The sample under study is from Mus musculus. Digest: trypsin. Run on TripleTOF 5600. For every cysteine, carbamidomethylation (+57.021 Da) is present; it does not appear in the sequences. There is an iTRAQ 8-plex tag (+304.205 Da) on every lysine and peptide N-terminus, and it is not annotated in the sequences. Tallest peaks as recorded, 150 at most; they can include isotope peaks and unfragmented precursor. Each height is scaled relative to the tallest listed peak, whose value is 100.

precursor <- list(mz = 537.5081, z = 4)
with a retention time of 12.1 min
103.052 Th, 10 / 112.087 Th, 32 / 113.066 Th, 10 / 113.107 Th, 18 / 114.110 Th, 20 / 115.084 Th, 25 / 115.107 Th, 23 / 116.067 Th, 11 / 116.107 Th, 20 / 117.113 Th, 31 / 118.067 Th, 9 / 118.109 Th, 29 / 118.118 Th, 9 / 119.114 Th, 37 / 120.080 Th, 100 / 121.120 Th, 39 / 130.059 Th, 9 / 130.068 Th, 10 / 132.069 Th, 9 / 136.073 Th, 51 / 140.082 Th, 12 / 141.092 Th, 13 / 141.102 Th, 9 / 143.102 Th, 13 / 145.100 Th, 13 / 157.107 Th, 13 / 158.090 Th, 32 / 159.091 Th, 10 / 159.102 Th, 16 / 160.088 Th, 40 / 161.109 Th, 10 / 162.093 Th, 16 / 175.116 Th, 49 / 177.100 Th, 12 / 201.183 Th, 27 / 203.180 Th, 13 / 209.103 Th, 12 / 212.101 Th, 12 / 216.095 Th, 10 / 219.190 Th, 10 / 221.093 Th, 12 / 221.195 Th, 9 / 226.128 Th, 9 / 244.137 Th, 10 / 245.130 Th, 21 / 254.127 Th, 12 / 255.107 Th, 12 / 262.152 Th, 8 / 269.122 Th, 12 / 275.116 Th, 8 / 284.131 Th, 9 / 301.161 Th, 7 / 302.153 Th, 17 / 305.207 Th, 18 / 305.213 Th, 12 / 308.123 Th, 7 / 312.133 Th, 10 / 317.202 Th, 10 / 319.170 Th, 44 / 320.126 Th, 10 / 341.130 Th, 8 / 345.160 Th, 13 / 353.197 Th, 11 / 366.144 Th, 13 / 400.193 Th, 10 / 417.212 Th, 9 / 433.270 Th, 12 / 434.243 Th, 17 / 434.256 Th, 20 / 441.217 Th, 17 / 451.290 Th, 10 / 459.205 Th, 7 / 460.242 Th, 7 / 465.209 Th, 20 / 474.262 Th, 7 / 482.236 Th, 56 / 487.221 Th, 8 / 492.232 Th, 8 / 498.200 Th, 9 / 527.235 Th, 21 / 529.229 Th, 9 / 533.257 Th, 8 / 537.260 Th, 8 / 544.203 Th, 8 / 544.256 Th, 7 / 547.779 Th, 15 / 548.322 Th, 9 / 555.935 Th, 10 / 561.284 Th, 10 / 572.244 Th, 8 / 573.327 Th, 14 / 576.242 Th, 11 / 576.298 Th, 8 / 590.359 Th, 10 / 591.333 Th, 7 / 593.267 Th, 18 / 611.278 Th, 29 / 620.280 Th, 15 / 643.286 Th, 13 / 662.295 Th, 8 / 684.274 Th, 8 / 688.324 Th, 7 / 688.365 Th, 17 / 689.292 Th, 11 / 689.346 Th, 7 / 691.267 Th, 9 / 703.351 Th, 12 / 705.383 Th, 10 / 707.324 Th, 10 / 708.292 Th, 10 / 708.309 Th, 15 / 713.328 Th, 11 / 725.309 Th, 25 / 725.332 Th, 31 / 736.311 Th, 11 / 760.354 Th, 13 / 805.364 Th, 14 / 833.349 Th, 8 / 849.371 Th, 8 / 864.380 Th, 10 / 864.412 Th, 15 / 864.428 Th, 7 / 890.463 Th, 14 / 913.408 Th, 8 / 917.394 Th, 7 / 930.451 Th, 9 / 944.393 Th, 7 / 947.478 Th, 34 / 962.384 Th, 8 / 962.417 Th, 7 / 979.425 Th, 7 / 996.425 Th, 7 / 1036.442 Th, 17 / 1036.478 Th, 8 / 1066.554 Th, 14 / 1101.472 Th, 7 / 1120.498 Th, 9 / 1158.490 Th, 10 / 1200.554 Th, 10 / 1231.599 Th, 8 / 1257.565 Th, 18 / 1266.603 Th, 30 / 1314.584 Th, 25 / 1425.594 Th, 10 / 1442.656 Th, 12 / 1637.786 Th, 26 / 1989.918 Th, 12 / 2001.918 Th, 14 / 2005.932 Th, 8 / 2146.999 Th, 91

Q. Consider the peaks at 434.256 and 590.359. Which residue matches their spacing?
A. The interval measures 156.103 and matches arginine (R), residue mass 156.101.

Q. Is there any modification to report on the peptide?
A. None.

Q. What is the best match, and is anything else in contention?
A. ERDQGGFGDRNEYGSR
ID confidence: 99%

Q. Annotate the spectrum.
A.
112.087  R-17 immonium
113.107  reporter ion
114.110  reporter ion
115.107  reporter ion
116.107  reporter ion
117.113  reporter ion
118.109  reporter ion
118.118  reporter ion
119.114  reporter ion
121.120  reporter ion
136.073  Y immonium
157.107  y1-18
158.090  y1-17
160.088  y3^2
175.116  y1
221.093  YG internal
244.137  y2-18
245.130  y2-17
262.152  y2
301.161  y3-18
305.213  whole tag
308.123  YGS internal
319.170  y3
320.126  FGD internal
353.197  b3^2
400.193  RDQ internal
434.256  b1
441.217  y7^2
465.209  y4-17
482.236  y4
527.235  y9^2
533.257  prec-17^4
547.779  b7^2
555.935  b12^3
573.327  b2-17
576.298  b8^2
590.359  b2
593.267  y5-18
611.278  y5
620.280  y11-18^2
688.365  b3-17
703.351  b10-17^2
705.383  b3
707.324  y6-18
708.292  y6-17
725.332  y6
760.354  b11-17^2
864.380  y7-17
890.463  b5
930.451  b6-17
947.478  b6
979.425  y8-17
1036.442  y9-17
1200.554  y10
1257.565  y11
1266.603  b9
1314.584  y12
1425.594  y13-17
1442.656  y13

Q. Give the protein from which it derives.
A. Far upstream element-binding protein 2 (Khsrp, Q3U0V1), residues 306 to 321.

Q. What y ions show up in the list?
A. y1, y2, y3, y4, y5, y6, y7, y9, y10, y11, y12 and y13.

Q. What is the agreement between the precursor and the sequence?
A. The m/z should be 537.5096 in theory, so the error is -2.9 ppm.